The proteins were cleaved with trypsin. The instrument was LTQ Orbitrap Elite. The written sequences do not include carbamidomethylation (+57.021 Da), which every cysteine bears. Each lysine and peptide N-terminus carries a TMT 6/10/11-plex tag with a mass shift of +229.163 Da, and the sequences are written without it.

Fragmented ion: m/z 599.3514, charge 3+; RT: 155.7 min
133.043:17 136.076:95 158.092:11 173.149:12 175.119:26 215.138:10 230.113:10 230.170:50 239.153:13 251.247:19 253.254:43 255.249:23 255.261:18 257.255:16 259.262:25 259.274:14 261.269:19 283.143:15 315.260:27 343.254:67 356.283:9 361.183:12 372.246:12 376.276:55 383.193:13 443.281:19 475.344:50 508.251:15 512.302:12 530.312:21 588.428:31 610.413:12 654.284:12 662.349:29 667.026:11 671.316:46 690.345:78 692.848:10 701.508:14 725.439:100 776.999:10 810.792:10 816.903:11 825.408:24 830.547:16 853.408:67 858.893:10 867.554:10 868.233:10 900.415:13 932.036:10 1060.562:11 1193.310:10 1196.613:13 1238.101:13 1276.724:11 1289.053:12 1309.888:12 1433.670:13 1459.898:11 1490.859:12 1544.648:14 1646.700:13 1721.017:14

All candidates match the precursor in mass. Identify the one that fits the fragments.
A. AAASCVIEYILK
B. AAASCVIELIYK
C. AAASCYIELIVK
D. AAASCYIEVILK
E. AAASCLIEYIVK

C, which is AAASCYIELIVK. Counting the matched b and y ions gives 5 for A, 5 for B, 10 for C, 8 for D and 7 for E.

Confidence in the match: almost certain
Peak annotations: immonium C(cam) = 133.043, immonium Y = 136.076, int(AAS) = 230.113, intact tag = 230.170, b2 = 372.246, y1 = 376.276, b3 = 443.281, y2 = 475.344, b4-18 = 512.302, b4 = 530.312, y3 = 588.428, a5 = 662.349, b5 = 690.345, y4 = 701.508, a6 = 825.408, y5 = 830.547, b6 = 853.408